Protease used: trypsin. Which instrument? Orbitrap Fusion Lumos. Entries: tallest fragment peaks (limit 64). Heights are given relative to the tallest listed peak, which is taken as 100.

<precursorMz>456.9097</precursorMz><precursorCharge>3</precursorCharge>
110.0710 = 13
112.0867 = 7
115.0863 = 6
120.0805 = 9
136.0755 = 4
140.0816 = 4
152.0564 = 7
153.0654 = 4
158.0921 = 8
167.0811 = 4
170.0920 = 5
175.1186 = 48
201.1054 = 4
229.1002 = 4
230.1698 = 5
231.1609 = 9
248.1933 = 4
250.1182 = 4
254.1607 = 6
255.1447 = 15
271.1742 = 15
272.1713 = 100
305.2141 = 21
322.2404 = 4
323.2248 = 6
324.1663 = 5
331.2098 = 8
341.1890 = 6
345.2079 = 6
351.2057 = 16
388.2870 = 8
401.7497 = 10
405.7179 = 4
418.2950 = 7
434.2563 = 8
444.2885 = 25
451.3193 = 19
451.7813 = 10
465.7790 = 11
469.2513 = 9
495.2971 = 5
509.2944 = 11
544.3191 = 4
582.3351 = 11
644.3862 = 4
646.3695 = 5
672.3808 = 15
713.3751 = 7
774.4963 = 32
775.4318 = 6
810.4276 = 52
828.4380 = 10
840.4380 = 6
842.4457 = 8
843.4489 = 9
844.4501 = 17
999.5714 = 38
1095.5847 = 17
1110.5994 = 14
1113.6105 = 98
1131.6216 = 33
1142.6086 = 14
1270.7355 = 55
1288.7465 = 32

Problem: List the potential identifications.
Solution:
#1 [+304.2071]-RPMLQS[+79.9663]PR (99%)

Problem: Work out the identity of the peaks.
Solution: y1 +R = 175.1186 | y2 +P = 272.1713 | b1++ +[+304.2071]-R = 231.1609 | b3++ +PM = 345.2079 | b4++ +L = 401.7497 | b5++ +Q = 465.7790 | y1-NH3 = 158.0921 | y2-H2O = 254.1607 | y2-NH3 = 255.1447 | y3-H3PO4 = 341.1890 | y4-H3PO4 = 469.2513 | y5-H3PO4 = 582.3351 | y6-H3PO4 = 713.3751 | y7-H3PO4 = 810.4276 | y7-H3PO4++ = 405.7179 | b2-NH3++ = 271.1742 | b3-NH3 = 672.3808 | b6-H3PO4 = 999.5714 | imm R-NH3 = 112.0867 | whole tag = 305.2141

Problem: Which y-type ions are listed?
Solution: y1 and y2.

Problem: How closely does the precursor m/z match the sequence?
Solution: The expected m/z is 456.9096, making the error +0.2 ppm.

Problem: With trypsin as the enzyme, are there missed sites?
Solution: Missed cleavages: none.

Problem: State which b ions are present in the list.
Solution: b1, b3, b4 and b5.